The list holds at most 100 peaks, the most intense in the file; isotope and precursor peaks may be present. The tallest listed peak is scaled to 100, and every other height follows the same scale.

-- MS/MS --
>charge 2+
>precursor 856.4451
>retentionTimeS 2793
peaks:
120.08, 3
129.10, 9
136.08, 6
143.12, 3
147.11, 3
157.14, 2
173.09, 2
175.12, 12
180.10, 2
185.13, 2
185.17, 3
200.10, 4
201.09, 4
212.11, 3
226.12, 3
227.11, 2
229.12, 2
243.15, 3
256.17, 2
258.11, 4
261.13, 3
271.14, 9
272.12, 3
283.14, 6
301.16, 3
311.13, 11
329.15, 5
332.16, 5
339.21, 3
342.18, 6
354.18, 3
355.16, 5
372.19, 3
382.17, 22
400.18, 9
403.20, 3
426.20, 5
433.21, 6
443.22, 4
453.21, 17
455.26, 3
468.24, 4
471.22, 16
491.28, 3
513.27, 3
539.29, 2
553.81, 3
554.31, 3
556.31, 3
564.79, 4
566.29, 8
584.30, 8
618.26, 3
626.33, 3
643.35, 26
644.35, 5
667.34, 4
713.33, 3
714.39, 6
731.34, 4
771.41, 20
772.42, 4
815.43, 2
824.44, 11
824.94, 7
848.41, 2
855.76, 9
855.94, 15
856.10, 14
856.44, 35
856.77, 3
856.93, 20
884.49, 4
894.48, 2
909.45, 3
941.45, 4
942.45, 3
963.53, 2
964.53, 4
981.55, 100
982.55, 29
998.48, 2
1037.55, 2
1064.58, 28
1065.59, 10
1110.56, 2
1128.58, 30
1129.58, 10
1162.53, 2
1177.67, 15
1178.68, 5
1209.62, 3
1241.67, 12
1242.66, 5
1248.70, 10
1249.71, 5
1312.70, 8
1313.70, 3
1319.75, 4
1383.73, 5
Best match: EAGAAAIM(ox)PLGAPIGSNR 99%
Formula: C72H122N22O24S | Error: +2.0 ppm | Explained intensity: 74% | Bonds covered: 13 of 17 | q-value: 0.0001 | Observed mass: 1710.876 Da
Interpreted peaks: a2 (173.09) | y1 (175.12) | AGA internal (200.10) | b2 (201.09) | GAP internal (226.12) | b3 (258.11) | AGAA internal (271.14) | b4-H2O (311.13) | b4 (329.15) | AIM(ox) internal (332.16) | a5 (372.19) | b5-H2O (382.17) | b5 (400.18) | y4 (433.21) | a6 (443.22) | b6-H2O (453.21) | b6 (471.22) | y10++ (491.28) | a7 (556.31) | y11++ (564.79) | b7-H2O (566.29) | b7 (584.30) | y6-NH3 (626.33) | y6 (643.35) | y6 iso1 (644.35) | b8-CH4SO (667.34) | b8-H2O (713.33) | y7 (714.39) | b8 (731.34) | y8 (771.41) | y8 iso1 (772.42) | precursor-CH4SO++ (824.44) | precursor-CH4SO++ iso1 (824.94) | precursor++ (856.44) | y9 (884.49) | y10-H2O (963.53) | y10-NH3 (964.53) | y10 (981.55) | y10 iso1 (982.55) | b11 (998.48) | y11-CH4SO (1064.58) | y11-CH4SO iso1 (1065.59) | y11-H2O (1110.56) | y11 (1128.58) | y11 iso1 (1129.58) | y12-CH4SO (1177.67) | y12 (1241.67) | y12 iso1 (1242.66) | y13-CH4SO (1248.70) | y13-CH4SO iso1 (1249.71) | y13 (1312.70) | y13 iso1 (1313.70) | y14 (1383.73)

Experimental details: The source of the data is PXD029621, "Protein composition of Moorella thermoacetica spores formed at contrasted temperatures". Taxon: Moorella thermoacetica ATCC 39073. Conditions of this sample: strain: ATCC 39073; material: spores; treatment: sporulation at 55 °C; medium: meat liver agar; extract: total spore protein extract. Digested with trypsin. Instrument and fragmentation method: Exactive Plus, HCD.